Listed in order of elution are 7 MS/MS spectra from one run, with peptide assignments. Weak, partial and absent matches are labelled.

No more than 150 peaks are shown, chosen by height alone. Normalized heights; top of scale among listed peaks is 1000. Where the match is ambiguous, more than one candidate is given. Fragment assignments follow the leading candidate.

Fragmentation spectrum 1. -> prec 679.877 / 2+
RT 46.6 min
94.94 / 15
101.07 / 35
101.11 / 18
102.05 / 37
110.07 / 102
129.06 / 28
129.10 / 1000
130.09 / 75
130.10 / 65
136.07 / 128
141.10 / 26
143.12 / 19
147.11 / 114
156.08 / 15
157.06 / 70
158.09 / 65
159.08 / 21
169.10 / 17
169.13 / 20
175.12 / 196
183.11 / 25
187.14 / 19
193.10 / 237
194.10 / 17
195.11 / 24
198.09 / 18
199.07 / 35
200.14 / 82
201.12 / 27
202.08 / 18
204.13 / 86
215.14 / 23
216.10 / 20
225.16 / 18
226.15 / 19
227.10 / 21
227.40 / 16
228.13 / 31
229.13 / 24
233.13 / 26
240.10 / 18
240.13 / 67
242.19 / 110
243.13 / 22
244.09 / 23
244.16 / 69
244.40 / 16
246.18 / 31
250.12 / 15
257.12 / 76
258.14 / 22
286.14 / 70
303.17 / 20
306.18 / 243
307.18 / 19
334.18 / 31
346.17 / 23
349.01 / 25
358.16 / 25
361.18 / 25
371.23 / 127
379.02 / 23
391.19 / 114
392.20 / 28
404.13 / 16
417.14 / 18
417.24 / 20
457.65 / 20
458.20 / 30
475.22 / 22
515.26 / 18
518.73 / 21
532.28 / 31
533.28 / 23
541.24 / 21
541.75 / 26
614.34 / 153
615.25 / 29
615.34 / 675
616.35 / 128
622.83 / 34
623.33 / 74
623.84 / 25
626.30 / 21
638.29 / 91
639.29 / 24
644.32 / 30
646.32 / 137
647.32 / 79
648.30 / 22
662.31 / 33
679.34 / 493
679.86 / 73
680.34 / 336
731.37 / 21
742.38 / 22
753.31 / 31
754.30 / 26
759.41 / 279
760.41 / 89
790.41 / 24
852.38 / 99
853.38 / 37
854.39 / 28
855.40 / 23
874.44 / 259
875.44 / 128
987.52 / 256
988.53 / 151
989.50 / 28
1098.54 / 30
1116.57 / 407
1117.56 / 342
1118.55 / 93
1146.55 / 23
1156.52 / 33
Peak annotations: 101.07 (immonium Q) | 101.11 (immonium K) | 102.05 (immonium E) | 158.09 (y1-NH3) | 175.12 (y1) | 225.16 (b2-NH3) | 242.19 (b2) | 303.17 (y2) | 358.16 (internal ELD) | 371.23 (b3) | 515.26 (y4-NH3) | 532.28 (y4) | 622.83 (y10++) | 623.33 (y10++ iso1) | 623.84 (y10++ iso2) | 646.32 (y5) | 647.32 (y5 iso1) | 742.38 (y6-NH3) | 759.41 (y6) | 760.41 (y6 iso1) | 874.44 (y7) | 875.44 (y7 iso1) | 987.52 (y8) | 988.53 (y8 iso1) | 1098.54 (y9-H2O) | 1116.57 (y9) | 1117.56 (y9 iso1)
Peptide candidates:
1) LKELDINTQQR picked at isotope +1, 0.99
Mods: none; Formula: C57H100N18O20; Calculated monoisotopic mass: 1356.7361 Da; Share of listed intensity explained: 33%; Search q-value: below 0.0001

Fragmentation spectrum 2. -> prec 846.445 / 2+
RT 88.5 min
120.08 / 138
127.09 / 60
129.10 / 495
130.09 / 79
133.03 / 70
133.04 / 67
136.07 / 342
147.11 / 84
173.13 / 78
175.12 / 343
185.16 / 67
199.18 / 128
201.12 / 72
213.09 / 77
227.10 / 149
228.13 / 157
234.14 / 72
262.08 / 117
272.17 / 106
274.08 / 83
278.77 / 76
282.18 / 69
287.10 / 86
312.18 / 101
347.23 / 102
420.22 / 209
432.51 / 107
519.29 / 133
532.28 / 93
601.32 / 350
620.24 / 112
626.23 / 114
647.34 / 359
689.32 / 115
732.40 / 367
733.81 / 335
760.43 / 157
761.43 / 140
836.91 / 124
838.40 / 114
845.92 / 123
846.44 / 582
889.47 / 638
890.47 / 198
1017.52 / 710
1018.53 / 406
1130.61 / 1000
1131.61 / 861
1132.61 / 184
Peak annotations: 175.12 (y1) | 228.13 (b3) | 262.08 (internal GGM[Oxidation]) | 420.22 (y4) | 519.29 (y5) | 647.34 (y6) | 760.43 (y7) | 761.43 (y7 iso1) | 889.47 (y8) | 890.47 (y8 iso1) | 1017.52 (y9) | 1018.53 (y9 iso1) | 1130.61 (y10) | 1131.61 (y10 iso1) | 1132.61 (y10 iso2)
Peptide candidates:
1) LGGM[Oxidation]SVLQEIQVSGTR picked at isotope +1, 0.99
Mods: oxidation on M4; Formula: C70H123N21O25S; Calculated monoisotopic mass: 1689.8720 Da; Share of listed intensity explained: 52%; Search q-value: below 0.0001

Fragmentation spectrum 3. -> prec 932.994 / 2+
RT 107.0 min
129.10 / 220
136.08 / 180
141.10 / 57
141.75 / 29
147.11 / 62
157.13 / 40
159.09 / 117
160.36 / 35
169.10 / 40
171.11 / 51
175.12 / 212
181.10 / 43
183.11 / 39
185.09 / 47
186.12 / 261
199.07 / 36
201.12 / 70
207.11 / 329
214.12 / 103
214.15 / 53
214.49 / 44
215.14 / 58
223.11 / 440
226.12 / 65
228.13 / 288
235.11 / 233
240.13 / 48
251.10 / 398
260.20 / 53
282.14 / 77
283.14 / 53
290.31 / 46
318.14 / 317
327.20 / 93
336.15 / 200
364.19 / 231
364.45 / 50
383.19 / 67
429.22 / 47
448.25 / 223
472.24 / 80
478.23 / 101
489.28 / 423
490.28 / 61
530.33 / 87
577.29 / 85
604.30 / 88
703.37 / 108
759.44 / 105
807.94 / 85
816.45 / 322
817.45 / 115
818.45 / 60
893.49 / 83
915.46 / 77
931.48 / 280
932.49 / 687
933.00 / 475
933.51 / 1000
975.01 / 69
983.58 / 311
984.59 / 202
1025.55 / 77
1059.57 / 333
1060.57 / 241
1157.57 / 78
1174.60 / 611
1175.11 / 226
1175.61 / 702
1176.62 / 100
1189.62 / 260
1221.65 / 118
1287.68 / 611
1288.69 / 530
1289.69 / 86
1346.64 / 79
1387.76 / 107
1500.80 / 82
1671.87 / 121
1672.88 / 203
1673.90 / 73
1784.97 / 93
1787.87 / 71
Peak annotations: 136.08 (immonium Y) | 175.12 (y1) | 183.11 (internal SL-H2O) | 186.12 (internal NV-CO) | 201.12 (internal SL) | 214.12 (internal NV) | 223.11 (a2) | 228.13 (internal LN) | 251.10 (b2) | 327.20 (internal LNV) | 364.19 (b3) | 472.24 (y4-NH3) | 478.23 (b4) | 489.28 (y4) | 490.28 (y4 iso1) | 577.29 (b5) | 604.30 (y5) | 703.37 (y6) | 816.45 (y7) | 817.45 (y7 iso1) | 818.45 (y7 iso2) | 932.49 (precursor++) | 933.00 (precursor++ iso1) | 1059.57 (y9) | 1060.57 (y9 iso1) | 1157.57 (y10-NH3) | 1174.60 (y10) | 1175.61 (y10 iso1) | 1176.62 (y10 iso2) | 1287.68 (y11) | 1288.69 (y11 iso1) | 1289.69 (y11 iso2) | 1500.80 (y13)
Peptide candidates:
1) SYLNVLDKDIVDNSLR picked at isotope +1, 0.99
Mods: none; Formula: C81H134N22O28; Calculated monoisotopic mass: 1862.9738 Da; Share of listed intensity explained: 56%; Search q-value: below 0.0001

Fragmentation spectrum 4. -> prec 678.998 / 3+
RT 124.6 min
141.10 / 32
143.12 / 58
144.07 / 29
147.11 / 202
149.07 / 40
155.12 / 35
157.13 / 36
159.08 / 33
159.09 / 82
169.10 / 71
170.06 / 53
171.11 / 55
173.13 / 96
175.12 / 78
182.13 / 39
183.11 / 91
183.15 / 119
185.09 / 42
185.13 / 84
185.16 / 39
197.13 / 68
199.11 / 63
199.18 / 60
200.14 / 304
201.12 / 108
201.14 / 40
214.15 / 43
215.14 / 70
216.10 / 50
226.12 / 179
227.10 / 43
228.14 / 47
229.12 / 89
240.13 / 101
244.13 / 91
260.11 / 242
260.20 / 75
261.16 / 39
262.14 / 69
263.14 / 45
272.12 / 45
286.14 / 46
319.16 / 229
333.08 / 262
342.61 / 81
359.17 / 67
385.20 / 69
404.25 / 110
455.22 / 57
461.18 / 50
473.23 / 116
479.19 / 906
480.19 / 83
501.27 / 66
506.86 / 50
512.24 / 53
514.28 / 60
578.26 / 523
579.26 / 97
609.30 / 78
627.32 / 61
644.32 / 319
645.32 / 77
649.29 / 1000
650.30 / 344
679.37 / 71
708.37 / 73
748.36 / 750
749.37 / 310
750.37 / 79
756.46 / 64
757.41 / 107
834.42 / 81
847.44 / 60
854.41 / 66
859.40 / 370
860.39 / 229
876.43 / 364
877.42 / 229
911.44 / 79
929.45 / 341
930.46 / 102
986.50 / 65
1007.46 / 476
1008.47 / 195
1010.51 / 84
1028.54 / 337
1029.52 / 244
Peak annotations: 143.12 (internal GL-CO) | 159.08 (internal GT) | 171.11 (internal GL) | 200.14 (internal QV-CO) | 201.12 (internal LD-CO) | 201.14 (internal QV-CO iso1) | 226.12 (b2-H2O) | 227.10 (b2-NH3) | 228.14 (internal QV) | 229.12 (internal LD) | 244.13 (b2) | 260.11 (internal MQ) | 272.12 (internal DGV) | 286.14 (internal LDG) | 359.17 (internal VMQ) | 461.18 (y4-H2O) | 479.19 (y4) | 480.19 (y4 iso1) | 578.26 (y5) | 579.26 (y5 iso1) | 644.32 (b6) | 645.32 (b6 iso1) | 649.29 (y6) | 650.30 (y6 iso1) | 748.36 (y7) | 749.37 (y7 iso1) | 750.37 (y7 iso2) | 757.41 (b7) | 854.41 (b8-H2O) | 859.40 (y8-NH3) | 860.39 (y8-NH3 iso1) | 876.43 (y8) | 911.44 (b9-H2O) | 929.45 (b9) | 930.46 (b9 iso1) | 1007.46 (y9) | 1008.47 (y9 iso1) | 1010.51 (b10-H2O)
Peptide candidates:
1) DKTEGLLDGVMQVAVC[Propionamide]GTQ, 0.35

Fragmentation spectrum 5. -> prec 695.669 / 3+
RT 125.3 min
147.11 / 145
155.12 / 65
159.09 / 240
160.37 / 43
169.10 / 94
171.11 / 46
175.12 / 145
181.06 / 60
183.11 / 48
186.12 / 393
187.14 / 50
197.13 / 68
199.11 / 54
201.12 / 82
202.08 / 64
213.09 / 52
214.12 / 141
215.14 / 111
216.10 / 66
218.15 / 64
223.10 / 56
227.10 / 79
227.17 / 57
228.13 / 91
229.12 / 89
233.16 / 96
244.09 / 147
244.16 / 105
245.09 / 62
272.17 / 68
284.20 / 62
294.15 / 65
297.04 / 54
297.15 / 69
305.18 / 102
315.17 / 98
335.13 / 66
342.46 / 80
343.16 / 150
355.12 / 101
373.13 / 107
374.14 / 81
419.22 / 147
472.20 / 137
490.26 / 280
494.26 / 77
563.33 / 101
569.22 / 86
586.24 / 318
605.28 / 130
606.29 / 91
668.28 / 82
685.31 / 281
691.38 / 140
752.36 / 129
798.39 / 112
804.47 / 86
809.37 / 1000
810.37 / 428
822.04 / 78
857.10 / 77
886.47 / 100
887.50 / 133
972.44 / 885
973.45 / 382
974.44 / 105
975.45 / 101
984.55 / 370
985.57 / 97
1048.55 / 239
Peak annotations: 147.11 (y1) | 186.12 (a2) | 201.12 (y2-NH3) | 202.08 (internal NS) | 214.12 (b2) | 216.10 (internal EN-CO) | 218.15 (y2) | 228.13 (internal IN) | 229.12 (internal VE) | 244.09 (internal EN) | 294.15 (y6-H2O++) | 305.18 (y3) | 315.17 (a3) | 343.16 (b3) | 355.12 (internal ENE-H2O) | 373.13 (internal ENE) | 419.22 (y4) | 472.20 (internal VENE) | 490.26 (y5) | 569.22 (b5-NH3) | 586.24 (b5) | 605.28 (y6) | 606.29 (y6 iso1) | 668.28 (b6-NH3) | 685.31 (b6) | 752.36 (y7) | 798.39 (b7) | 809.37 (y8) | 810.37 (y8 iso1) | 972.44 (y9) | 973.45 (y9 iso1) | 974.44 (y9 iso2) | 975.45 (y9 iso3)
Peptide candidates:
1) NVENEVINSLYGFDANSAK picked at isotope +1, 0.95
Mods: none; Formula: C90H138N24O33; Calculated monoisotopic mass: 2082.9858 Da; Share of listed intensity explained: 65%; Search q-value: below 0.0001

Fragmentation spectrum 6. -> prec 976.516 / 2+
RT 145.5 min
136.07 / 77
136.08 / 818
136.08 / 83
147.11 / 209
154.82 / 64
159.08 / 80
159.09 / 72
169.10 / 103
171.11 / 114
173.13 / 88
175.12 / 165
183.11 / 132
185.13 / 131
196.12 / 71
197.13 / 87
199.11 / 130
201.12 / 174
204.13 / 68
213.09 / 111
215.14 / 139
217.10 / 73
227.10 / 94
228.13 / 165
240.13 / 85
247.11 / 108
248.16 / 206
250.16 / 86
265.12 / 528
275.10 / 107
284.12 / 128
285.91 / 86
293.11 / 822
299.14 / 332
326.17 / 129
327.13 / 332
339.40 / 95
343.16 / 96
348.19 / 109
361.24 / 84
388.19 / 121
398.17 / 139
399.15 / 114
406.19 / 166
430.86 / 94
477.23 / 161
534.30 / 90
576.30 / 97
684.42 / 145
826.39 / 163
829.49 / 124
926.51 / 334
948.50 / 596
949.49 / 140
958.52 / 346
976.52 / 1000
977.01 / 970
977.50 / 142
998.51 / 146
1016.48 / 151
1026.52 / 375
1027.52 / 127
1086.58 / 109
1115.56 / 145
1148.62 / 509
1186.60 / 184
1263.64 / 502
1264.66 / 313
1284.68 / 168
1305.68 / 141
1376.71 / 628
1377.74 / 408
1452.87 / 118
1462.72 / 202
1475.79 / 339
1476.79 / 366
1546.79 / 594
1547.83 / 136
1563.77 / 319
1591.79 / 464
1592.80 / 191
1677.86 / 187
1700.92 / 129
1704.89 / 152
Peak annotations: 136.08 (immonium Y) | 147.11 (y1) | 248.16 (y2) | 265.12 (a2) | 275.10 (b2-H2O) | 293.11 (b2) | 348.19 (internal YIA) | 361.24 (y3) | 388.19 (b3-H2O) | 406.19 (b3) | 477.23 (b4) | 576.30 (b5) | 826.39 (b7) | 926.51 (y8) | 976.52 (precursor++) | 977.01 (precursor++ iso1) | 998.51 (a9) | 1026.52 (b9) | 1027.52 (b9 iso1) | 1263.64 (y11) | 1376.71 (y12) | 1462.72 (b13) | 1475.79 (y13) | 1476.79 (y13 iso1) | 1591.79 (b14) | 1592.80 (b14 iso1) | 1704.89 (b15)
Peptide candidates:
1) EYIAVLDSLPPLEEITK and a sodium ion in place of a proton (+21.982 Da), position not fixed by the fragments, 0.90

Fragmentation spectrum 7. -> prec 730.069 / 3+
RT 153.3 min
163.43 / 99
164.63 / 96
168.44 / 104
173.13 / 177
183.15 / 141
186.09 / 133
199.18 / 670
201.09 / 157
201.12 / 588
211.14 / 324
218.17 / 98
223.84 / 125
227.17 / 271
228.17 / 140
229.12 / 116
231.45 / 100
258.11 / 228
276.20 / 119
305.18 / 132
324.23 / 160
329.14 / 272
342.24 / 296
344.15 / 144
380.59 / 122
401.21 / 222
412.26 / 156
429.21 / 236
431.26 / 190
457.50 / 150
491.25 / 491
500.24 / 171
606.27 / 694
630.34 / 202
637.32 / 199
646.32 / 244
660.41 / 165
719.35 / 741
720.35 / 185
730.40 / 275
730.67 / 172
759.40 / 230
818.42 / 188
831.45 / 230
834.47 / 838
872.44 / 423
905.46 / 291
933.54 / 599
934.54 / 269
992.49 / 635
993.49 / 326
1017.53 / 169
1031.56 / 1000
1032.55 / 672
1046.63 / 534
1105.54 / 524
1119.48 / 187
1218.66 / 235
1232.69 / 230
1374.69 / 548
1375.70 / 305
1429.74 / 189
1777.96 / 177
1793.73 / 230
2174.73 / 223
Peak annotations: 201.09 (b2) | 258.11 (internal GEA) | 305.18 (y3) | 324.23 (internal LPI) | 329.14 (b3) | 431.26 (internal LGFL) | 491.25 (y5) | 606.27 (y6) | 646.32 (b6) | 719.35 (y7) | 720.35 (y7 iso1) | 759.40 (b7) | 818.42 (y8) | 905.46 (y9) | 992.49 (y10) | 993.49 (y10 iso1) | 1218.66 (y12)
Peptide candidates:
1) AEQLGFLPIILSSVLDGEASK picked at isotope +1, 0.99
Mods: none; Formula: C99H163N23O32; Calculated monoisotopic mass: 2186.1835 Da; Share of listed intensity explained: 29%; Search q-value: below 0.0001

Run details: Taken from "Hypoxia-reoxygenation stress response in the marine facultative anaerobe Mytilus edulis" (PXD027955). Sample source (organism): Mytilus edulis. Sample details: material: digestive gland mitochondria; extract: phosphoprotein enrichment; treatment: normoxic control. Protease: trypsin. Mass spectrometer: Q Exactive.